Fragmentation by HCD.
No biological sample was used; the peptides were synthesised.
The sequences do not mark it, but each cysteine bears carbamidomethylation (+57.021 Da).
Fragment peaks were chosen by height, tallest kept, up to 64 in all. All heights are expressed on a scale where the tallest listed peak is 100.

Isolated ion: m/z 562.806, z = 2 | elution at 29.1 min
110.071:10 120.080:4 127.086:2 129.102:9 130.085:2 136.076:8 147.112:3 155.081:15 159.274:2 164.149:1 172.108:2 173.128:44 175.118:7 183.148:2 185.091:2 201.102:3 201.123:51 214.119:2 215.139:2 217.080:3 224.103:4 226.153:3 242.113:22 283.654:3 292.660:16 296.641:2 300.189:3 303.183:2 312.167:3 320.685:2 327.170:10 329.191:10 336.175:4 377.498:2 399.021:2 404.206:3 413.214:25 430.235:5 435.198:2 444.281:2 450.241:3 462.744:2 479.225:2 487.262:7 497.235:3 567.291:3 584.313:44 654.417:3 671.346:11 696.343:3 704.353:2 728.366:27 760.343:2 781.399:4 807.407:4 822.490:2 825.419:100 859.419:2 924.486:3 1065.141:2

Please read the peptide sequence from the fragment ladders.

The precursor, m/z 562.806 with charge state 2+, has neutral mass 1123.597 Da.

For the y series, read from the C-terminus and start from water plus a proton (19.018):
y1 175.118: +156.100 = R
y3 329.191: +154.073 = a gap that may be G + P (this step gives no order)
y4 430.235: +101.044 = T
y5 487.262: +57.027 = G
y6 584.313: +97.051 = P
y7 671.346: +87.033 = S
y8 728.366: +57.020 = G
y9 825.419: +97.053 = P
y10 924.486: +99.067 = V
Delta mass, final y ion to intact peptide (MH+): 200.12 = a gap that may be L/I + S, or T + V (this step gives no order)

In the b series, reading runs from the N-terminus and begins at a proton (1.007):
b2 201.123: +200.116 = a gap that may be L/I + S, or T + V (this step gives no order)
b3 300.189: +99.066 = V

Putting the steps together: (200.116 Da)VPGSPGT(154.073 Da)R. This is not a full sequence.

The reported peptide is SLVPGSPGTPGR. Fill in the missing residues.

SL accounts for the 200.116 gap (calc. 200.116).
PG accounts for the 154.073 gap (calc. 154.074).
The whole peptide comes to 1123.599 Da, against 1123.597 measured.

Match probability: 99%
What each peak is:
* 127.086 = internal-PG-CO
* 155.081 = internal-PG
* 173.128 = a2
* 175.118 = y1
* 185.091 = internal-SP
* 201.123 = b2
* 224.103 = internal-PGS-H2O
* 242.113 = internal-PGS
* 283.654 = y6-H2O^2
* 292.660 = y6^2
* 300.189 = b3
* 312.167 = y3-NH3
* 327.170 = y7-H2O^2
* 329.191 = y3
* 336.175 = y7^2
* 404.206 = y9-H2O^2
* 413.214 = y9^2
* 430.235 = y4
* 462.744 = y10^2
* 487.262 = y5
* 497.235 = internal-PGSPGT
* 567.291 = y6-NH3
* 584.313 = y6
* 671.346 = y7
* 728.366 = y8
* 807.407 = y9-H2O
* 825.419 = y9
* 924.486 = y10